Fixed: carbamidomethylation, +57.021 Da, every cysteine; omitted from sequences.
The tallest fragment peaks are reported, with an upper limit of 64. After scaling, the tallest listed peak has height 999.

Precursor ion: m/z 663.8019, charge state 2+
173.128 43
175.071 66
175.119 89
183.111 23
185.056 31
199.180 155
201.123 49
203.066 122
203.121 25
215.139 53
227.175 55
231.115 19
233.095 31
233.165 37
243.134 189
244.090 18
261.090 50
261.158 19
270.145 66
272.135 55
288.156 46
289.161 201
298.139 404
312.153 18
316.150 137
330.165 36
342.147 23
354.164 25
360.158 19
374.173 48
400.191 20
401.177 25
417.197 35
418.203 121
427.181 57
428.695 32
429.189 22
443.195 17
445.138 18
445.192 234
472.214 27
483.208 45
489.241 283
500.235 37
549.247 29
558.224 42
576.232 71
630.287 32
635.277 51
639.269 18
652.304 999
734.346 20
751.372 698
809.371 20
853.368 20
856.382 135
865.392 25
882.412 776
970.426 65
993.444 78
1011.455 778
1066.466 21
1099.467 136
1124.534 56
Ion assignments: y1 = 175.12, y2 = 289.16, y3 = 418.20, y4 = 489.24, y5 = 652.30, y6 = 751.37, y7 = 882.41, y8 = 1011.46, y9 = 1124.53, b2 = 203.07, b3 = 316.15, b4 = 445.19, b5 = 576.23, y2-NH3 = 272.14, y3-H2O = 400.19, y3-NH3 = 401.18, y4-NH3 = 472.21, y5-NH3 = 635.28, y6-NH3 = 734.35, y7-NH3 = 865.39, y8-H2O = 993.44, b2-H2O = 185.06, b3-H2O = 298.14, b4-H2O = 427.18, b5-H2O = 558.22, a2 = 175.07, a3 = 288.16, a4 = 417.20, internal SI-CO = 173.13, internal SI-H2O = 183.11, internal SI = 201.12, internal MV-CO = 203.12, internal IE-CO = 215.14, internal MV = 231.12, internal EM-CO = 233.10, internal IE = 243.13, internal EN = 244.09, internal EM = 261.09, internal SIE-H2O = 312.15, internal SIE = 330.17, internal EMV-H2O = 342.15, internal EMV = 360.16, internal IEM = 374.17
Possible sequences:
- DSIEMVYAENR - 99%
Modifications: none
Formula: C55H87N15O21S
Theoretical neutral mass: 1325.5922 Da
Mass error: -2.2 ppm
Matched intensity: 86%
Precursor neutral mass: 1325.589 Da
Order not shown by the fragments: D1-S2

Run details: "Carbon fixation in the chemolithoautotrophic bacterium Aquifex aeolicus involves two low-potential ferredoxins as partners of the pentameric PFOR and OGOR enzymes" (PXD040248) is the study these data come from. Species of origin: Aquifex aeolicus. Recorded for this sample: strain: VF5; material: cells; medium: SME mineral medium with thiosulfate under H2/CO2; time: late exponential phase; extract: total protein extract (5% SDS), S-Trap digestion. The peptides result from digestion with trypsin. Data were collected with HCD fragmentation on Q Exactive.